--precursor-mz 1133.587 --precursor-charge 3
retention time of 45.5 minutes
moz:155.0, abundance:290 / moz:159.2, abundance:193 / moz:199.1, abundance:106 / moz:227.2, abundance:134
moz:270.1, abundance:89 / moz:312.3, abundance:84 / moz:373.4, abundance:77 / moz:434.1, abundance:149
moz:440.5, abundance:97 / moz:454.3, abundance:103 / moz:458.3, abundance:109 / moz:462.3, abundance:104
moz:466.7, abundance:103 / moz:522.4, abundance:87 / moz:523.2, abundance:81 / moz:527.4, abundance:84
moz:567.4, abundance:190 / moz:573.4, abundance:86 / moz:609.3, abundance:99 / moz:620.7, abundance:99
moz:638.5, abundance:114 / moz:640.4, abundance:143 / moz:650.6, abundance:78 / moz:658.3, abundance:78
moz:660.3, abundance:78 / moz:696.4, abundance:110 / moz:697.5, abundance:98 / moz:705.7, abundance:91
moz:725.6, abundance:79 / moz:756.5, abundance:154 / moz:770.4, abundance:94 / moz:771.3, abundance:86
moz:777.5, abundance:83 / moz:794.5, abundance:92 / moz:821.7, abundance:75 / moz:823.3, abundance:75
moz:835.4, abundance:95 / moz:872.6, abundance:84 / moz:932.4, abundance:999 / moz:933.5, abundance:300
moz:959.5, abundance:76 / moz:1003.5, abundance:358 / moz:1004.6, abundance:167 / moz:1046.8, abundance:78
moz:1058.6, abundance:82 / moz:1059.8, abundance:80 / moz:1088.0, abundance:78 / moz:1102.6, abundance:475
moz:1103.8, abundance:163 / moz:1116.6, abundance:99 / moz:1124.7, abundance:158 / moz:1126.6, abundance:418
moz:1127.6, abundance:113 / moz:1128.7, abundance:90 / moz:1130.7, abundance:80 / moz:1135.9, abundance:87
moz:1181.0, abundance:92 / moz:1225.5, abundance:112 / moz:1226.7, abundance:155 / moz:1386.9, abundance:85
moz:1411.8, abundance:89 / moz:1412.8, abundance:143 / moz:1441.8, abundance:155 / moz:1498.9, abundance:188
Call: VSTLGISLPQVELASFGEAGPEIVAPSAEGTAGSR isolated at M+1
Confidence in the match: fairly confident, 85%
Other candidates: VSTLGISLPQ(+0.98)VELASFGEAGPEIVAPSAEGTAGSR (doubtful, 5%)
PTMs: none; Formula: C148H241N39O52; Calculated mass: 3396.7413 Da; Explained intensity: 40%; Cleavages seen: 9 of 34; Source protein: Periaxin (Prx, O55103); Residues: 1086-1120; Neutral mass: 3397.739 Da (M+1 peak)
Peak labels for the first candidate:
moz:155.0, abundance:290, ion:none / moz:159.2, abundance:193, ion:a2 / moz:199.1, abundance:106, ion:none / moz:227.2, abundance:134, ion:none
moz:270.1, abundance:89, ion:none / moz:312.3, abundance:84, ion:none / moz:373.4, abundance:77, ion:none / moz:434.1, abundance:149, ion:none
moz:440.5, abundance:97, ion:none / moz:454.3, abundance:103, ion:none / moz:458.3, abundance:109, ion:b5 / moz:462.3, abundance:104, ion:none
moz:466.7, abundance:103, ion:none / moz:522.4, abundance:87, ion:none / moz:523.2, abundance:81, ion:none / moz:527.4, abundance:84, ion:none
moz:567.4, abundance:190, ion:none / moz:573.4, abundance:86, ion:none / moz:609.3, abundance:99, ion:none / moz:620.7, abundance:99, ion:none
moz:638.5, abundance:114, ion:none / moz:640.4, abundance:143, ion:b7-H2O / moz:650.6, abundance:78, ion:none / moz:658.3, abundance:78, ion:b7
moz:660.3, abundance:78, ion:y7-NH3 / moz:696.4, abundance:110, ion:none / moz:697.5, abundance:98, ion:none / moz:705.7, abundance:91, ion:none
moz:725.6, abundance:79, ion:none / moz:756.5, abundance:154, ion:none / moz:770.4, abundance:94, ion:none / moz:771.3, abundance:86, ion:none
moz:777.5, abundance:83, ion:none / moz:794.5, abundance:92, ion:none / moz:821.7, abundance:75, ion:none / moz:823.3, abundance:75, ion:none
moz:835.4, abundance:95, ion:y9 / moz:872.6, abundance:84, ion:none / moz:932.4, abundance:999, ion:y10 / moz:933.5, abundance:300, ion:y10 M+1
moz:959.5, abundance:76, ion:none / moz:1003.5, abundance:358, ion:y11 / moz:1004.6, abundance:167, ion:y11 M+1 / moz:1046.8, abundance:78, ion:none
moz:1058.6, abundance:82, ion:none / moz:1059.8, abundance:80, ion:none / moz:1088.0, abundance:78, ion:y23 2+ / moz:1102.6, abundance:475, ion:y12
moz:1103.8, abundance:163, ion:y12 M+1 / moz:1116.6, abundance:99, ion:none / moz:1124.7, abundance:158, ion:none / moz:1126.6, abundance:418, ion:none
moz:1127.6, abundance:113, ion:none / moz:1128.7, abundance:90, ion:none / moz:1130.7, abundance:80, ion:none / moz:1135.9, abundance:87, ion:none
moz:1181.0, abundance:92, ion:none / moz:1225.5, abundance:112, ion:none / moz:1226.7, abundance:155, ion:none / moz:1386.9, abundance:85, ion:none
moz:1411.8, abundance:89, ion:none / moz:1412.8, abundance:143, ion:none / moz:1441.8, abundance:155, ion:y15 / moz:1498.9, abundance:188, ion:y16

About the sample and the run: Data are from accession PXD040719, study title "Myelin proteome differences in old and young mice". Material from Mus musculus was analysed. Proteins were digested with trypsin. Note that the data were acquired on Orbitrap Fusion Lumos with HCD fragmentation. Fragment masses are of low resolution, good to about 0.5 m/z.